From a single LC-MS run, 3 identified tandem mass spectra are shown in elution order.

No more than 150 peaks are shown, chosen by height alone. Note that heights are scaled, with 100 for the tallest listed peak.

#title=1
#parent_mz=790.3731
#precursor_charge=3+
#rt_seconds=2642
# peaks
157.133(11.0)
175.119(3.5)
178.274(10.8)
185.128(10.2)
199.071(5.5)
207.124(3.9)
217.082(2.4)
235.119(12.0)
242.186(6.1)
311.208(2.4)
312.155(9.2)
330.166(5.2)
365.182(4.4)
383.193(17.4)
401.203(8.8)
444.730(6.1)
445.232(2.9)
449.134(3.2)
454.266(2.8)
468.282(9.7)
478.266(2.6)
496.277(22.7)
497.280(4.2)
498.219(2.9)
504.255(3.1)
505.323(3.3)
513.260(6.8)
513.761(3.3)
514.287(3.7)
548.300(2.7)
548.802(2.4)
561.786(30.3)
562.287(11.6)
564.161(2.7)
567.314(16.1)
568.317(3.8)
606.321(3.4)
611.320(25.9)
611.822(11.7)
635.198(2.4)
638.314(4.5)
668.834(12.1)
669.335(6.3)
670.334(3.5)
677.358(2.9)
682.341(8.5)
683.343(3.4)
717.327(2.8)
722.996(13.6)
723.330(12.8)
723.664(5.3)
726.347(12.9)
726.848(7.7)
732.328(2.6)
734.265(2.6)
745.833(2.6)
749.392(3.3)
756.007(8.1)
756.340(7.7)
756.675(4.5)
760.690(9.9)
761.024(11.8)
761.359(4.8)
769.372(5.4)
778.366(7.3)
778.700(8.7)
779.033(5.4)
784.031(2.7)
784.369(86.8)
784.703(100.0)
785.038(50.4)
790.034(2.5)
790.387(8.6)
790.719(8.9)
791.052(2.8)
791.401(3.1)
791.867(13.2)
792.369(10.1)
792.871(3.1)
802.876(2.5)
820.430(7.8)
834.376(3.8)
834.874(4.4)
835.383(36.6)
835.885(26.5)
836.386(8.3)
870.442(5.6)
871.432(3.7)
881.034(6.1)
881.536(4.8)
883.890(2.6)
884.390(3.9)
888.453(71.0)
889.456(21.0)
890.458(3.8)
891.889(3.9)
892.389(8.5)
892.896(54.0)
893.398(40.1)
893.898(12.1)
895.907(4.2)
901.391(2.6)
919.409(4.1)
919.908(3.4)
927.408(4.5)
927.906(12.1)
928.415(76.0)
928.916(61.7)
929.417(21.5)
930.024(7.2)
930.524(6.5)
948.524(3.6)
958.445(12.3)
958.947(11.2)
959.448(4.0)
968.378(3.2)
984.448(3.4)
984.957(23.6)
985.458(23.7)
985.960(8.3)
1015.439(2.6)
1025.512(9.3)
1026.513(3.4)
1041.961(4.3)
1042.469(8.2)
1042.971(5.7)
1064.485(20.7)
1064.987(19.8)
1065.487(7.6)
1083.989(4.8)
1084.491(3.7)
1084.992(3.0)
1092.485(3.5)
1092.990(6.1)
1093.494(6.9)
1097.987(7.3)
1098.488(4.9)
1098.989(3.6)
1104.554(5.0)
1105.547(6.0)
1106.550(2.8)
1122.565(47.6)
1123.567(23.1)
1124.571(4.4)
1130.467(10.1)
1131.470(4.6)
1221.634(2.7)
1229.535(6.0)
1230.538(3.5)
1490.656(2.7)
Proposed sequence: ALTDLADSMDDVPHPNASAVSSR
Confidence: very strong, 99%
Peaks accounted for:
parent-H2O 3+ M+1	784.703
parent-H2O 3+	784.369
y(18) 2+	928.415
y(9)	888.453
y(18) 2+ M+1	928.916
y(17) 2+	892.896
parent-H2O 3+ M+2	785.038
y(11)	1122.565
y(17) 2+ M+1	893.398
y(16) 2+	835.383
y(11) 2+	561.786
y(16) 2+ M+1	835.885
y(12) 2+	611.320
y(19) 2+ M+1	985.458
y(19) 2+	984.957
y(11) M+1	1123.567
b(5)-H2O	496.277
y(18) 2+ M+2	929.417
y(9) M+1	889.456
b(4)-H2O	383.193
b(6)-H2O	567.314
y(14) 2+	726.347
y(17) 2+ M+2	893.898
y(13) 2+	668.834
internal PH	235.119
y(12) 2+ M+1	611.822
y(11) 2+ M+1	562.287
a(2)	157.133
b(2)	185.128
b(11)-H2O	1130.467
y(10)	1025.512
internal DVP	312.155
b(4)	401.203
b(7)-H2O	682.341
y(16) 2+ M+2	836.386
y(19) 2+ M+2	985.960
y(20) 2+	1042.469
y(14) 2+ M+1	726.848
y(21) 2+ M+1	1093.494
y(10) 2+	513.260
y(13) 2+ M+1	669.335
y(21) 2+	1092.990
y(9) 2+	444.730
b(12)-H2O	1229.535
y(11)-NH3	1105.547
y(20) 2+ M+1	1042.971
y(9)-H2O	870.442
internal TD-H2O	199.071
b(8)-H2O	769.372
internal LTD	330.166
y(11)-H2O	1104.554
y(21)-H2O 2+	1083.989
b(11)-H2O M+1	1131.470
y(11) M+2	1124.571
b(5)-H2O M+1	497.280
y(18)-H2O 2+	919.409
y(17)-NH3 2+	884.390
internal PH-CO	207.124
b(6)-H2O M+1	568.317
y(9) M+2	890.458
y(9)-NH3	871.432
y(21)-H2O 2+ M+1	1084.491
b(5)	514.287
b(12)-H2O M+1	1230.538
y(1)	175.119
y(18)-H2O 2+ M+1	919.908
y(10) M+1	1026.513
b(7)-H2O M+1	683.343
y(6)	606.321
y(10) 2+ M+1	513.761
internal DSMD	449.134
y(10)-H2O 2+	504.255
y(21)-H2O 2+ M+2	1084.992
y(9) 2+ M+1	445.232
y(7)	677.358
y(11)-NH3 M+1	1106.550
y(12)	1221.634
b(14)-H2O 2+	732.328
y(17)-H2O 2+	883.890
b(10)-H2O	1015.439
internal TD	217.082

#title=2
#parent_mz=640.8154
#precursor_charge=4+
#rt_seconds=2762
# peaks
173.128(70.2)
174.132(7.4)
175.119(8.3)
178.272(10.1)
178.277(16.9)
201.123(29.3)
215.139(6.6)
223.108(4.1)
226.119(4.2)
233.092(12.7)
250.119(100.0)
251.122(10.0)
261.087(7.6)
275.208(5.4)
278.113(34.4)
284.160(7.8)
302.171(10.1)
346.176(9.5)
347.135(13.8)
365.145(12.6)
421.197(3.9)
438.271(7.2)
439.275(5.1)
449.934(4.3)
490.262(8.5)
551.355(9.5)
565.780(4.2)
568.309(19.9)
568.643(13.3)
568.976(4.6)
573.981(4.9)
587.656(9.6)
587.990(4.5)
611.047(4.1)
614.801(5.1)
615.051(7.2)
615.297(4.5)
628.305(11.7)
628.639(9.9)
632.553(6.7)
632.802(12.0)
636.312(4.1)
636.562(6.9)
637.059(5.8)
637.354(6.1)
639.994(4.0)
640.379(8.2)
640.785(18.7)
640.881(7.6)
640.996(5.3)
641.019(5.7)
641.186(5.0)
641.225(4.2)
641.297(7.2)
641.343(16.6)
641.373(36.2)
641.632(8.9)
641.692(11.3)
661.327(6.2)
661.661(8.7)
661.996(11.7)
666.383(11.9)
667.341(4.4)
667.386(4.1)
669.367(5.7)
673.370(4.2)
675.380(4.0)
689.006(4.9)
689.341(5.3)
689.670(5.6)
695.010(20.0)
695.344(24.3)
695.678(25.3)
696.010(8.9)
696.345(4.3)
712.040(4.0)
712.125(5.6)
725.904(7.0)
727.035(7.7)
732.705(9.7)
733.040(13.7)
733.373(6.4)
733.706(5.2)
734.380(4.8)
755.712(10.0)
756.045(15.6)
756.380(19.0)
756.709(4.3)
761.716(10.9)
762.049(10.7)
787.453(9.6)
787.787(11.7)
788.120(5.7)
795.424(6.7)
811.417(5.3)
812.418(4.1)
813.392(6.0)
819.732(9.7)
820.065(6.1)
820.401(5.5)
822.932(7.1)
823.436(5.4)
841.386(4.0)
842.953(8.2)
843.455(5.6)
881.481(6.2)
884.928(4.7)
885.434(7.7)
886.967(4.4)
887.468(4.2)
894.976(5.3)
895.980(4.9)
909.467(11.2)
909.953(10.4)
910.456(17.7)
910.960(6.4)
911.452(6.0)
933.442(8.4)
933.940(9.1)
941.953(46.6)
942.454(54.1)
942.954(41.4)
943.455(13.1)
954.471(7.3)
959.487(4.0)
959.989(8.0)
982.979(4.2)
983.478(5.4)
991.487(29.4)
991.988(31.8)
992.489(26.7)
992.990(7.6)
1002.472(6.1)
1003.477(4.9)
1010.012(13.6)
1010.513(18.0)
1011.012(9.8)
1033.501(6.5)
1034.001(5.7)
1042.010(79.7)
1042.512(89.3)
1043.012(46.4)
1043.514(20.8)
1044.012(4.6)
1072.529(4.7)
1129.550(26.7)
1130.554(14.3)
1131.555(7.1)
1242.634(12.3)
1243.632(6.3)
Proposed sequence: NYSLTVNM[Oxidation]EHLIGYNEDIYKK
Confidence: very strong, 99%
Peaks accounted for:
a(2)	250.119
y(17) 2+ M+1	1042.512
y(17) 2+	1042.010
internal SL-CO	173.128
y(15) 2+ M+1	942.454
y(15) 2+	941.953
y(17) 2+ M+2	1043.012
y(15) 2+ M+2	942.954
b(2)	278.113
y(16) 2+ M+1	991.988
y(16) 2+	991.487
internal SL	201.123
y(16) 2+ M+2	992.489
y(9)	1129.550
y(17) 3+ M+2	695.678
y(17) 3+ M+1	695.344
y(17) 2+ M+3	1043.514
y(17) 3+	695.010
y(17)-CH4SO 2+ M+1	1010.513
y(15)-CH4SO 2+ M+1	910.456
y(9) M+1	1130.554
b(3)-H2O	347.135
y(18) 3+ M+1	733.040
y(17)-CH4SO 2+	1010.012
y(15) 2+ M+3	943.455
b(3)	365.145
y(10)	1242.634
y(5)	666.383
y(16) 3+ M+2	661.996
y(15) 3+	628.305
y(7)	909.467
y(19) 3+	761.716
y(19) 3+ M+1	762.049
y(15)-CH4SO 2+	909.953
internal SLT	302.171
a(2) M+1	251.122
y(15) 3+ M+1	628.639
y(17)-CH4SO 2+ M+2	1011.012
y(18) 3+	732.705
y(4)	551.355
y(15)-NH3 2+ M+1	933.940
y(17) 3+ M+3	696.010
y(16) 3+ M+1	661.661
y(15)-NH3 2+	933.442
y(16)-CH4SO 2+ M+1	959.989
internal SLT-H2O	284.160
y(14) 2+ M+1	885.434
b(2)-NH3	261.087
y(16) 2+ M+3	992.990
internal SL-CO M+1	174.132
y(3)	438.271
y(9) M+2	1131.555
parent-NH3 4+	636.562
y(6)	795.424
internal LT	215.139
y(17)-NH3 2+	1033.501
y(15)-CH4SO 2+ M+2	910.960
y(18) 3+ M+2	733.373
y(10) M+1	1243.632
y(16) 3+	661.327
y(17)-NH3 2+ M+1	1034.001
y(2)	275.208
y(16)-NH3 2+ M+1	983.478
y(13) 2+	811.417
y(18) 3+ M+3	733.706
y(14) 2+	884.928
y(8)	1072.529
y(16)-NH3 2+	982.979
parent-H2O 4+	636.312
y(5) M+1	667.386
y(16)-CH4SO 2+	959.487

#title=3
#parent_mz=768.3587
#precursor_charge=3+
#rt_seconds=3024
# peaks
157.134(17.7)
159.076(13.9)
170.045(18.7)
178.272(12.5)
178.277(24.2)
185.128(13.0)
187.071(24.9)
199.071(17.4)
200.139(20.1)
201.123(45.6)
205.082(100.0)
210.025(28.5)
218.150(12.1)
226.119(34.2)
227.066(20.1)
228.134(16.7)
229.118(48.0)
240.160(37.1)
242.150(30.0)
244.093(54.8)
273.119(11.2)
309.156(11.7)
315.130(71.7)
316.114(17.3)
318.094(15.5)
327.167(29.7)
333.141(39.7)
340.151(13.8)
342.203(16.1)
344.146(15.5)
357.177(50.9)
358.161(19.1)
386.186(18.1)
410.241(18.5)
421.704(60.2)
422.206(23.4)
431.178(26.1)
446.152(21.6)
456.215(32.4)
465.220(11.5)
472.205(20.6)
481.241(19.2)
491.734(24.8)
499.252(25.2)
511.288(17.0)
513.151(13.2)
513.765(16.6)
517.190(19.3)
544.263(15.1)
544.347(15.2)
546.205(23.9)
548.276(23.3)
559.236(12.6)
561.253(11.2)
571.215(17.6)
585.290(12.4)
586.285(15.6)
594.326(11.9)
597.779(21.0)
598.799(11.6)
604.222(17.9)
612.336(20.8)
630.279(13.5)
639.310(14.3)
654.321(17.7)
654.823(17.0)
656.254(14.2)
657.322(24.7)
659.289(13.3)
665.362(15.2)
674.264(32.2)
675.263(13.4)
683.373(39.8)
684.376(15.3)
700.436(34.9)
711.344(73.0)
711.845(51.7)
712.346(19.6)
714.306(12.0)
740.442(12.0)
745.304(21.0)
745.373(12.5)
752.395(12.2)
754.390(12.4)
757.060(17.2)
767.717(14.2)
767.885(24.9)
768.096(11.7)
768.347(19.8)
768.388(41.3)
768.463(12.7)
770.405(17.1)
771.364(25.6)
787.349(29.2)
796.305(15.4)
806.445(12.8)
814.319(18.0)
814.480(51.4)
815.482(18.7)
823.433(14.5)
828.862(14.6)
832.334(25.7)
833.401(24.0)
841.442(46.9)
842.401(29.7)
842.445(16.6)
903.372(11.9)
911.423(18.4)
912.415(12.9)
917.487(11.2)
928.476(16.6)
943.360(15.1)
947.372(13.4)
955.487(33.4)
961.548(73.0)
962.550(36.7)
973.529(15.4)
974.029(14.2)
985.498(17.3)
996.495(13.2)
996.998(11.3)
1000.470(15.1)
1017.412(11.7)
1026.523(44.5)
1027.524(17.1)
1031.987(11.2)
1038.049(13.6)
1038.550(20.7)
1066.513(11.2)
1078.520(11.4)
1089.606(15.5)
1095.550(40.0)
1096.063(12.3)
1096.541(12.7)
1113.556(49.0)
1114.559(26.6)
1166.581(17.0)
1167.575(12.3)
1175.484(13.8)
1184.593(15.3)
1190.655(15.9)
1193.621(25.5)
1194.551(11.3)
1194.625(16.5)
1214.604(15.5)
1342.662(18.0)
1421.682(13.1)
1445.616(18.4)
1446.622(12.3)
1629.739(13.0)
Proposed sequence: LAPQTTASANASAQDSDIDLQDA
Confidence: very strong, 99%
Peaks accounted for:
y(2)	205.082
y(3)-H2O	315.130
internal DLQ	357.177
b(12)	1113.556
b(9)	841.442
b(11)	1026.523
b(12)-H2O	1095.550
b(7)	683.373
y(3)	333.141
b(10)	955.487
internal PQT	327.167
b(12) M+1	1114.559
internal DSDI	431.178
internal PQTTA	499.252
y(2)-H2O	187.071
internal QDSD	446.152
b(6)	612.336
internal DLQD	472.205
b(4)	410.241
y(14)-NH3	1445.616
a(2)	157.134
y(3)-NH3	316.114
b(8)	770.405
b(11) M+1	1027.524
b(5)	511.288
b(13)-H2O	1166.581
b(9) M+1	842.445
internal IDL	342.203
internal PQTTAS	586.285
internal DSD	318.094
internal DID	344.146
b(13)	1184.593
b(7) M+1	684.376
b(7)-H2O	665.362
b(9)-H2O	823.433
b(17)	1629.739
b(2)	185.128
y(14)-NH3 M+1	1446.622
b(13)-H2O M+1	1167.575
b(8)-H2O	752.395
b(6)-H2O	594.326
internal PQT-H2O	309.156
internal SAN	273.119
y(5)	561.253

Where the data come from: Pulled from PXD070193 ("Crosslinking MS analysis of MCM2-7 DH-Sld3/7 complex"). The biological source of the sample is Saccharomyces cerevisiae. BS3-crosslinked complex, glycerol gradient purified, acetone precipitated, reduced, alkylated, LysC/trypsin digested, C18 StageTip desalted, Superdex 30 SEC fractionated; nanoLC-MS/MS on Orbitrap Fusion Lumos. Sample conditions: run type: fraction series; material: purified MCM2-7 double hexamer-Sld3/Sld7 protein complex; treatment: BS3 crosslinking; dose: 5 mM BS3; extract: tryptic peptides, size exclusion enriched crosslinked peptides; fraction: SEC fraction 8. Enzyme used for proteolysis: trypsin. The experiment used Orbitrap Fusion Lumos as its mass spectrometer.